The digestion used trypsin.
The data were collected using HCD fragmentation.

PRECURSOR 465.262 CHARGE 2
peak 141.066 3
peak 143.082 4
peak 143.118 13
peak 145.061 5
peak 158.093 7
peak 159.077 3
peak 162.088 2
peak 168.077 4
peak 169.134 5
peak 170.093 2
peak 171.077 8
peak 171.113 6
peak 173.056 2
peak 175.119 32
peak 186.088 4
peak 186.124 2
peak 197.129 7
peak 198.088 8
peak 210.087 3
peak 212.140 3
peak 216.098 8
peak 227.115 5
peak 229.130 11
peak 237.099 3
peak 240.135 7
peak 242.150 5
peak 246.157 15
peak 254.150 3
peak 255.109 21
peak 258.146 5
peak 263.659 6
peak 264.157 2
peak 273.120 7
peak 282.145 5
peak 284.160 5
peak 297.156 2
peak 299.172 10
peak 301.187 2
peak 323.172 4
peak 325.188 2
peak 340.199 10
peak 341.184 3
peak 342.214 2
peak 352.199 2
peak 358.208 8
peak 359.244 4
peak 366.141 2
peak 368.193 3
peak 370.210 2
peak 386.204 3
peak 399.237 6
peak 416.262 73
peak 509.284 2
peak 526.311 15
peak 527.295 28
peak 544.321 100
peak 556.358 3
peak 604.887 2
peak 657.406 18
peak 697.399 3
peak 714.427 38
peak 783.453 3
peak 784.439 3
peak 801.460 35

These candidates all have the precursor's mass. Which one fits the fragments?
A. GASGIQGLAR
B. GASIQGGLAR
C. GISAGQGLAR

A, sequence GASGIQGLAR. Per candidate, the matched b and y ions number 11 for A, 7 for B and 8 for C.

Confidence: confident
Fragment assignments:
- internal-AS-H2O, 141.07
- internal-GI-CO, 143.12
- internal-SG, 145.06
- y1-NH3, 158.09
- internal-AS, 159.08
- internal-GI, 171.11
- y1, 175.12
- internal-QG, 186.09
- b3-H2O, 198.09
- b3, 216.10
- y2-NH3, 229.13
- internal-SGI-H2O, 240.14
- internal-IQ, 242.15
- y2, 246.16
- b4-H2O, 255.11
- internal-SGI, 258.15
- b4, 273.12
- internal-GIQ, 299.17
- y3-NH3, 342.21
- a5, 358.21
- y3, 359.24
- b5-H2O, 368.19
- internal-QGLA, 370.21
- b5, 386.20
- y4-NH3, 399.24
- y4, 416.26
- y5-NH3, 527.30
- y5, 544.32
- y6, 657.41
- y7-NH3, 697.40
- y7, 714.43
- y8-H2O, 783.45
- y8-NH3, 784.44
- y8, 801.46